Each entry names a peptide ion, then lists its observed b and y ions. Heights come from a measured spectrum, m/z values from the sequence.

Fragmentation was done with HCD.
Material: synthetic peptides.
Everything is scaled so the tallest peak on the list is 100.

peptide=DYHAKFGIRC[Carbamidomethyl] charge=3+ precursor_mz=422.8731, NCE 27
179.048 / 5 [y1]
279.098 / 4 [b2]
308.148 / 2 [b5 2+]
326.665 / 11 [y5 2+]
335.150 / 10 [y2]
381.682 / 6 [b6 2+]
390.713 / 7 [y6 2+]
410.193 / 2 [b7 2+]
416.156 / 22 [b3]
426.231 / 31 [y7 2+]
448.234 / 10 [y3]
487.194 / 9 [b4]
494.761 / 100 [y8 2+]
505.255 / 63 [y4]
544.785 / 2 [b9 2+]
576.293 / 5 [y9 2+]
615.289 / 5 [b5]
652.324 / 34 [y5]
780.419 / 11 [y6]
851.456 / 7 [y7]

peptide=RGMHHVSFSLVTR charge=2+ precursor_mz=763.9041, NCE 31
175.119 / 100 [y1]
276.167 / 11 [y2]
345.170 / 10 [b3]
482.229 / 15 [b4]
520.248 / 49 [b9 2+]
576.790 / 23 [b10 2+]
591.823 / 10 [y10 2+]
619.288 / 16 [b5]
626.324 / 36 [b11 2+]
676.848 / 14 [b12 2+]
685.854 / 37 [y12 2+]
718.357 / 18 [b6]
809.452 / 42 [y7]
908.520 / 33 [y8]
1045.579 / 47 [y9]
1152.573 / 22 [b10]
1182.638 / 12 [y10]
1251.641 / 14 [b11]
1352.689 / 28 [b12]
1370.700 / 44 [y12]

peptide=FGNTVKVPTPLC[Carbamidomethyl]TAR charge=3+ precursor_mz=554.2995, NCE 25
175.119 / 2 [y1]
205.097 / 12 [b2]
254.121 / 2 [y4 2+]
319.140 / 7 [b3]
347.204 / 6 [y3]
359.189 / 100 [y6 2+]
373.713 / 2 [b7 2+]
420.188 / 5 [b4]
422.240 / 10 [b8 2+]
458.239 / 12 [y8 2+]
472.764 / 11 [b9 2+]
507.234 / 43 [y4]
507.774 / 3 [y9 2+]
519.256 / 6 [b5]
521.290 / 4 [b10 2+]
571.821 / 6 [y10 2+]
577.832 / 2 [b11 2+]
620.318 / 18 [y5]
621.355 / 6 [y11 2+]
647.351 / 4 [b6]
671.879 / 7 [y12 2+]
717.371 / 100 [y6]
728.901 / 15 [y13 2+]
746.420 / 25 [b7]
757.411 / 20 [y14 2+]
818.419 / 5 [y7]
915.472 / 20 [y8]
944.520 / 23 [b9]
1014.540 / 3 [y9]

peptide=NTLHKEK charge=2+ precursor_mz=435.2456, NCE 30
147.113 / 37 [y1]
216.098 / 55 [b2]
271.158 / 10 [y4 2+]
276.155 / 19 [y2]
327.700 / 19 [y5 2+]
329.182 / 7 [b3]
362.193 / 4 [b6 2+]
378.224 / 46 [y6 2+]
404.250 / 41 [y3]
466.241 / 13 [b4]
541.309 / 100 [y4]
594.336 / 12 [b5]
654.393 / 88 [y5]
723.378 / 14 [b6]
755.441 / 17 [y6]

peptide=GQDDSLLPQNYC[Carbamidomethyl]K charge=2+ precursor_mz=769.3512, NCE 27
147.113 / 2 [y1]
186.087 / 11 [b2]
301.114 / 4 [b3]
307.143 / 5 [y2]
416.141 / 6 [b4]
470.207 / 4 [y3]
503.173 / 2 [b5]
584.250 / 6 [y4]
616.257 / 7 [b6]
712.308 / 6 [y5]
729.341 / 8 [b7]
809.361 / 100 [y6]
922.445 / 20 [y7]
1035.529 / 5 [y8]
1122.561 / 4 [y9]
1237.588 / 3 [y10]
1352.615 / 7 [y11]

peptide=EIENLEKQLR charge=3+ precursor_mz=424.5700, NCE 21
175.119 / 2 [y1]
243.134 / 2 [b2]
272.682 / 6 [y4 2+]
288.203 / 4 [y2]
337.203 / 7 [y5 2+]
393.745 / 17 [y6 2+]
416.262 / 7 [y3]
450.767 / 52 [y7 2+]
515.288 / 100 [y8 2+]
544.357 / 3 [y4]
571.830 / 4 [y9 2+]
673.399 / 3 [y5]

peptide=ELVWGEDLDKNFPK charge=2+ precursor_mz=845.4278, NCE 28
147.113 / 19 [y1]
243.134 / 81 [b2]
244.166 / 53 [y2]
342.202 / 44 [b3]
581.791 / 25 [y10 2+]
633.372 / 21 [y5]
674.830 / 100 [y11 2+]
724.364 / 48 [y12 2+]
748.399 / 15 [y6]
861.483 / 17 [y7]
976.510 / 14 [y8]
1162.574 / 68 [y10]
1348.653 / 53 [y11]
1446.690 / 17 [b12]

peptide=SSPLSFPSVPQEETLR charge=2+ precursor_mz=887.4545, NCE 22
175.119 / 2 [y1]
272.124 / 3 [b3]
385.208 / 9 [b4]
389.251 / 2 [y3]
472.240 / 9 [b5]
518.293 / 1 [y4]
578.304 / 7 [y10 2+]
619.309 / 27 [b6]
651.838 / 10 [y11 2+]
695.354 / 2 [y12 2+]
716.361 / 2 [b7]
800.422 / 71 [y14 2+]
843.938 / 1 [y15 2+]
872.447 / 50 [y7]
902.462 / 14 [b9]
971.516 / 3 [y8]
1058.548 / 4 [y9]
1155.600 / 100 [y10]
1302.669 / 13 [y11]
1389.701 / 10 [y12]

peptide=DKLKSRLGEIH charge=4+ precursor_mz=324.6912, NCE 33
156.077 / 100 [y1]
244.129 / 4 [b2]
269.161 / 12 [y2]
351.545 / 2 [y9 3+]
357.213 / 4 [b3]
362.709 / 2 [y6 2+]
398.203 / 1 [y3]
406.225 / 29 [y7 2+]
455.225 / 3 [y4]
470.272 / 13 [y8 2+]
514.298 / 1 [b9 2+]
526.814 / 3 [y9 2+]
568.309 / 2 [y5]